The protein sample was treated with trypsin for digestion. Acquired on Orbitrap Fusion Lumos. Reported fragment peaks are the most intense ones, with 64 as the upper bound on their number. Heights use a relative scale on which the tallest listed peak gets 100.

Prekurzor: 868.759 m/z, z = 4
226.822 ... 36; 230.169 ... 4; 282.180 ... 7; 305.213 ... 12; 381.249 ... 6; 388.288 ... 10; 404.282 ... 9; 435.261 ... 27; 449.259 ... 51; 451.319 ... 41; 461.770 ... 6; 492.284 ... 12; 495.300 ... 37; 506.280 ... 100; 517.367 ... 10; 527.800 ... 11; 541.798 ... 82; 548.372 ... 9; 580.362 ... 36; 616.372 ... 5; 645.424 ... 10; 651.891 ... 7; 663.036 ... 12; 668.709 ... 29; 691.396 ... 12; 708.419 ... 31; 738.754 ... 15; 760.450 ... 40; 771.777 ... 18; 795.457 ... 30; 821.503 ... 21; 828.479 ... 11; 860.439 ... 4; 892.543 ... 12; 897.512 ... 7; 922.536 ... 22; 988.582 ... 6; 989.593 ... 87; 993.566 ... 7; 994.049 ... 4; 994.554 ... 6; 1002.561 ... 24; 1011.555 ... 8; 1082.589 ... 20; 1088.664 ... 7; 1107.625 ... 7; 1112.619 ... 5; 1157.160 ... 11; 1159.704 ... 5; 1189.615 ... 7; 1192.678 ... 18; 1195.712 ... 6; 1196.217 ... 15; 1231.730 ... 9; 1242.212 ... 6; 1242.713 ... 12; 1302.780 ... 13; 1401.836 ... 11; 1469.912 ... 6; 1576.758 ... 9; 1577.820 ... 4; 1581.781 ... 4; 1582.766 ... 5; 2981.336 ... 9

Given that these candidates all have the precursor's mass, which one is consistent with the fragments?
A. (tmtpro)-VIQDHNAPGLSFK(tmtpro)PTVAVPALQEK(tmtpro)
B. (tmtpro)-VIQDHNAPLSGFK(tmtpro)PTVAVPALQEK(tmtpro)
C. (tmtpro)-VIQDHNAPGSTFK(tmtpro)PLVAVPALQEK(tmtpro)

C ((tmtpro)-VIQDHNAPGSTFK(tmtpro)PLVAVPALQEK(tmtpro)).

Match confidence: 99%
Peak labels:
y1: 451.319
y2: 580.362
y3: 708.419
y4: 821.503
y5: 892.543
y6: 989.593
y6++: 495.300
y7: 1088.664
y8: 1159.704
y17++: 1195.712
b1: 404.282
b2: 517.367
b3: 645.424
b4: 760.450
b5: 897.512
b5++: 449.259
b6: 1011.555
b6++: 506.280
b7: 1082.589
b7++: 541.798
b13++: 1002.561
b13+++: 668.709
b15++: 1107.625
b15+++: 738.754
b16++: 1157.160
b16+++: 771.777
b17++: 1192.678
b17+++: 795.457
b18++: 1242.212
b18+++: 828.479
y3-NH3: 691.396
b13-NH3++: 994.049
int PAL: 282.180
int PLVA: 381.249
int PGSTFK(tmtpro): 922.536
tag ion: 305.213
b13-NH3++ isotope: 994.554
y17++ isotope: 1196.217
b18++ isotope: 1242.713